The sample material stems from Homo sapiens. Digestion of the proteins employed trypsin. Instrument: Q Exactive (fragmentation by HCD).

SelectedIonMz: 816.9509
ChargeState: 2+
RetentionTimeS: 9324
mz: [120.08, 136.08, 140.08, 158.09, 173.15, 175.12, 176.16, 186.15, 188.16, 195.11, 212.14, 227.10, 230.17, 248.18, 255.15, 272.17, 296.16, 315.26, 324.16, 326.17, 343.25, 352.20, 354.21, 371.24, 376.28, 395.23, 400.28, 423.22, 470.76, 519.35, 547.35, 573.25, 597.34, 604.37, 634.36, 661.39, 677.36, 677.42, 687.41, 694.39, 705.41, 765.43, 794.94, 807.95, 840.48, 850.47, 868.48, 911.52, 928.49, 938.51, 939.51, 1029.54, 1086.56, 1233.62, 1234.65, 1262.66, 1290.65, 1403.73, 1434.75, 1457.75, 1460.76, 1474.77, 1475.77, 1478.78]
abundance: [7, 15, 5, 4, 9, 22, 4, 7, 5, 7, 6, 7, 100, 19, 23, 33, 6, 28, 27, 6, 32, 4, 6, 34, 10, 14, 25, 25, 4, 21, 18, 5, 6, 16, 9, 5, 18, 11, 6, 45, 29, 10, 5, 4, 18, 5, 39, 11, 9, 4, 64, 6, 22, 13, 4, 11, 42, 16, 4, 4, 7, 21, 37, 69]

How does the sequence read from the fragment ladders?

Precursor neutral mass is 1631.887 Da (m/z 816.9509, charge state 2+).

We read the y series from the C-terminus, starting from water plus a proton (19.018):
y1 175.12: +156.10 = R
y2 272.17: +97.05 = P
y3 371.24: +99.07 = V
y5 597.34: +226.10 = a gap that may be E + P (this step gives no order)
y6 694.39: +97.05 = P
y7 765.43: +71.04 = A
y8 928.49: +163.06 = Y
y9 1029.54: +101.05 = T
y10 1086.56: +57.02 = G
y11 1233.62: +147.06 = F
y12 1290.65: +57.03 = G
Subtract the last y ion from the whole peptide (MH+): 342.24 = L/I with the terminal +229.16

b ions, from the N-terminus, starting at a proton (1.007):
b1 343.25: +342.24 = L/I with the terminal +229.16
b2 400.28: +57.03 = G
b3 547.35: +147.07 = F
b4 604.37: +57.02 = G
b5 705.41: +101.04 = T
b6 868.48: +163.07 = Y
b7 939.51: +71.03 = A
b ion 1262.66: +323.15 = a gap that may be H + W (this step gives no order)
Taking water and the last b ion from MH+ leaves 352.22 = residues not identified by this step

So far the sequence reads [TMT6plex]-LGFGTYAP{226.10}VPR, with masses in place of the unread parts. L = Leu or Ile.

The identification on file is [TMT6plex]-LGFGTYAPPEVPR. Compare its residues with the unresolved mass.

226.10 Da is PE, whose residues add up to 226.095.
The peptide's calculated mass is 1631.887 Da.

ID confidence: 99%
Peak assignments: 230.17 [intact tag], 939.51 [b7], 694.39 [y6], 1290.65 [y12], 868.48 [b6], 371.24 [y3], 272.17 [y2], 343.25 [b1], 705.41 [b5], 315.26 [a1], 324.16 [internal PPE], 423.22 [internal PPEV], 400.28 [b2], 255.15 [y2-17], 175.12 [y1], 1086.56 [y10], 519.35 [a3], 840.48 [a6], 547.35 [b3], 677.36 [y6-17], 604.37 [b4], 136.08 [immonium Y], 1233.62 [y11], 911.52 [a7], 677.42 [a5], 1262.66 [b10], 765.43 [y7], 928.49 [y8], 227.10 [internal PE], 120.08 [immonium F], 195.11 [internal PP], 687.41 [b5-18], 597.34 [y5], 1029.54 [y9], 354.21 [y3-17], 326.17 [internal PEV], 850.47 [b6-18], 807.95 [parent-18(2+)], 158.09 [y1-17]